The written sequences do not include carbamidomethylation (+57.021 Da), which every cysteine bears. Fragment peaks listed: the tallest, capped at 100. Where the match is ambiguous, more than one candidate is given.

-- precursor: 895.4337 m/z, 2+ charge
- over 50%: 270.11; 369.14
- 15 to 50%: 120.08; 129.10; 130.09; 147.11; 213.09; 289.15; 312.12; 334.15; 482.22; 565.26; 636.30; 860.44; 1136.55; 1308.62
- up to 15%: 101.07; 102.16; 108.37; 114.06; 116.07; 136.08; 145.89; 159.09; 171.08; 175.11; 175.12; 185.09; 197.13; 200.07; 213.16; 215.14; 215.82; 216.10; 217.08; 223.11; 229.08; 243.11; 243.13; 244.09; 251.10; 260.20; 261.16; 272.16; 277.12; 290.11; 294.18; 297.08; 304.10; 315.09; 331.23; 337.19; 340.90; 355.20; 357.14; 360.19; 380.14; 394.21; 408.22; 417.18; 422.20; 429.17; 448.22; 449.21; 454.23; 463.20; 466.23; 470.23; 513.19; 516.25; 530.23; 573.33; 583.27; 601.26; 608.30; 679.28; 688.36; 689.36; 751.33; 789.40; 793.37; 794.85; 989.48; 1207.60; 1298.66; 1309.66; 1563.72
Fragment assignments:
  147.11 y1 +K
  260.20 y2 +I
  331.23 y3 +A
  573.33 y5 +NQ
  688.36 y6 +D
  789.40 y7 +T
  860.44 y8 +A
  989.48 y9 +E
  1136.55 y10 +F
  1207.60 y11 +A
  1308.62 y12 +T
  312.12 b3 +[Acetyl]-GPD
  369.14 b4 +G
  482.22 b5 +L
  583.27 b6 +T
  129.10 y1-H2O
  130.09 y1-NH3
  565.26 b6-H2O
  636.30 b7-H2O
  454.23 a5
  185.09 int(PD-CO)
  197.13 int(LT-H2O)
  213.09 int(PD)
  215.14 int(LT)
  217.08 int(TD)
  243.11 int(NQ)
  270.11 int(PDG)
  272.16 int(GLT)
  277.12 int(FE)
  429.17 int(DNQA)
  101.07 Q immonium
  120.08 F immonium
Likeliest peptide: [Acetyl]-GPDGLTAFEATDNQAIK (confidence 99%)
Theoretical neutral mass: 1788.8530 Da | Bond coverage: 13 of 16 | Protein match: Myotrophin (MTPN, P58546) | Location: 98-114 | Organism: Homo sapiens | Precursor neutral mass: 1788.853 Da | Residues the ladder does not order: G1-D3, N13-Q14

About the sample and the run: Organism of origin: Homo sapiens. Sample conditions: run type: fraction series; material: post-mortem brain tissue; clinical group: dementia; fraction: ERLIC fraction 15. Peptides were produced with trypsin as the protease. The fragmentation method was HCD.